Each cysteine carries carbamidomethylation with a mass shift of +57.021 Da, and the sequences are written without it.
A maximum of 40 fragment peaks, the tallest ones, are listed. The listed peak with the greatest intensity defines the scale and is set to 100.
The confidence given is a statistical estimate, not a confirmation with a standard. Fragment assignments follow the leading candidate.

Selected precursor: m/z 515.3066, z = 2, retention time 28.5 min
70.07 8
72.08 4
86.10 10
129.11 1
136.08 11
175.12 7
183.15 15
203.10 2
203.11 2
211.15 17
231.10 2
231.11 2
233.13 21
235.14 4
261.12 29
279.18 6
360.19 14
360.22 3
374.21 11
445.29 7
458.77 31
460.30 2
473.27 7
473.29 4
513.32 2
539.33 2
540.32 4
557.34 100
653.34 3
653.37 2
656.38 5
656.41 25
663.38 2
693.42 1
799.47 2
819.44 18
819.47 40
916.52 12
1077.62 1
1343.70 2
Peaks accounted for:
- y1 +R, 175.12
- y4 +LTA, 460.30
- y5 +P, 557.34
- y5++, 279.18
- y6 +V, 656.41
- y7 +Y, 819.47
- y8 +P, 916.52
- y8++, 458.77
- b2 +LP, 211.15
- b3 +Y, 374.21
- b4 +V, 473.27
- y5-H2O, 539.33
- y5-NH3, 540.32
- a2, 183.15
- int(PY-CO), 233.13
- int(PY), 261.12
- P immonium, 70.07
- L/I immonium, 86.10
- Y immonium, 136.08
First choice: LPYVPLTAR, 0.99
Monoisotopic mass: 1028.6019 Da | Explained intensity: 82% | Protein match: Phosphomethylpyrimidine synthase (thiC, A0ABM9H009) | Position in protein: 302-310 | Protein's organism: Streptomyces globisporus | Order not fixed by the main ion series: L6-A8

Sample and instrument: The sample originates from Streptomyces globisporus. Experimental condition: material: mycelium; setting: rhizosphere isolate of wild medicinal plants; medium: ISP-4 broth; time: 3 days growth; extract: intracellular proteins, tryptic digest. The digest was prepared with trypsin. Instrument | TripleTOF 5600.